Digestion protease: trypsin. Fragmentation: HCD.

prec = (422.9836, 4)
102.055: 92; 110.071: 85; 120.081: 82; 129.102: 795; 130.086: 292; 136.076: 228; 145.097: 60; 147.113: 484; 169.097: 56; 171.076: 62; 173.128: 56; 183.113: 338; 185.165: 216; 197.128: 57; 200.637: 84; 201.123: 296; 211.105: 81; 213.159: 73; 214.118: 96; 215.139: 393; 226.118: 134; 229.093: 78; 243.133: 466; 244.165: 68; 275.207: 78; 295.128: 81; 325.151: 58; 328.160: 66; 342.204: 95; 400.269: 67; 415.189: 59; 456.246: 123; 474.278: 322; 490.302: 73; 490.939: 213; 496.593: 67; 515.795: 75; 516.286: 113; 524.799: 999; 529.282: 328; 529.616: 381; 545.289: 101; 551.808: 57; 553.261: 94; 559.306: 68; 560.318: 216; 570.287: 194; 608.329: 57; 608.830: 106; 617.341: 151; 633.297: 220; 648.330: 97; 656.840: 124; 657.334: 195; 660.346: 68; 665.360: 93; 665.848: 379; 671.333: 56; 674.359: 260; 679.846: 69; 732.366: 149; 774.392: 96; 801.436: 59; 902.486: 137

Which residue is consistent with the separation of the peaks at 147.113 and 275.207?
The gap comes to 128.094. The residue that fits is lysine (K), residue mass 128.095.

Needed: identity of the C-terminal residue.
It is lysine (K).

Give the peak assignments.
[(147.113, "y1 +K"), (275.207, "y2 +K"), (490.302, "y4 +TN"), (474.278, "y8^2+"), (524.799, "y9^2+ +T"), (560.318, "y10^2+ +A"), (617.341, "y11^2+ +N"), (674.359, "y12^2+ +N"), (243.133, "b2 +IE"), (342.204, "b3 +V"), (456.246, "b4 +N"), (570.287, "b5 +N"), (129.102, "y1-18"), (130.086, "y1-17"), (515.795, "y9-18^2+"), (516.286, "y9-17^2+"), (551.808, "y10-17^2+"), (608.329, "y11-18^2+"), (608.830, "y11-17^2+"), (665.360, "y12-18^2+"), (665.848, "y12-17^2+"), (553.261, "b5-17"), (215.139, "a2"), (214.118, "internal VN"), (229.093, "internal NN"), (328.160, "internal VNN"), (102.055, "immonium E")]

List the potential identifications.
IEVNNATARVMTNKK - very high, 99%

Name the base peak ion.
At m/z 524.799 the ion is y9^2+, which denotes the last 9 residues (TARVMTNKK), charge 2+.

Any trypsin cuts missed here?
2 left uncut: after R9 and K14.